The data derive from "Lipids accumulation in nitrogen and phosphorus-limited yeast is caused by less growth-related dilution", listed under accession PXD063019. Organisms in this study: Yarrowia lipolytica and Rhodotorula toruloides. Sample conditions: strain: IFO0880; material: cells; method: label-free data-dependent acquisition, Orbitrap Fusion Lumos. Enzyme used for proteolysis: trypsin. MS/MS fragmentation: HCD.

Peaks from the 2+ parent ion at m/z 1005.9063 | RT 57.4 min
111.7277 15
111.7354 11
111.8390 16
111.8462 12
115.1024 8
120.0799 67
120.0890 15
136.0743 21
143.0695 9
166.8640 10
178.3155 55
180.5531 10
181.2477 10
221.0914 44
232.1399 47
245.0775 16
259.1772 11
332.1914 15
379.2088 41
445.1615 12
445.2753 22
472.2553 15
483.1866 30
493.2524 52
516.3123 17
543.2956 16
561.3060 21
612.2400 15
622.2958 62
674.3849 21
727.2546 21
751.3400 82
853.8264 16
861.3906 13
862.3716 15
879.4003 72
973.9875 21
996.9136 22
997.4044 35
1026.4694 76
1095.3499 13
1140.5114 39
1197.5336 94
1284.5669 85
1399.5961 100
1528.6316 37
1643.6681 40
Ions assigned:
- 1399.5961: y12
- 1197.5336: y10
- 1284.5669: y11
- 751.3400: y6
- 1026.4694: y8
- 879.4003: y7
- 120.0799: imm. F
- 622.2958: y5
- 493.2524: y4
- 232.1399: y2
- 221.0914: b2
- 379.2088: y3
- 1643.6681: y14
- 1140.5114: y9
- 1528.6316: y13
- 997.4044: p-NH3++
- 483.1866: b4
- 996.9136: p-H2O++
- 136.0743: imm. Y
- 727.2546: b6
- 245.0775: internal DE
- 612.2400: b5
- 862.3716: y7-NH3
- 861.3906: y7-H2O
Rank 1: YGFDEDSGNFQEENFGR (prob. 0.99)
Formula: C87H115N23O33
Calculated monoisotopic mass: 2009.8028 Da
Bonds covered: 14 of 16
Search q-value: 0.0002
Source protein: Extracellular metalloproteinase (FGENESH: predicted gene_2.342, A0A0K3C9K7)
Residues: 548-564
Species: Rhodotorula toruloides
Observed mass: 2009.798 Da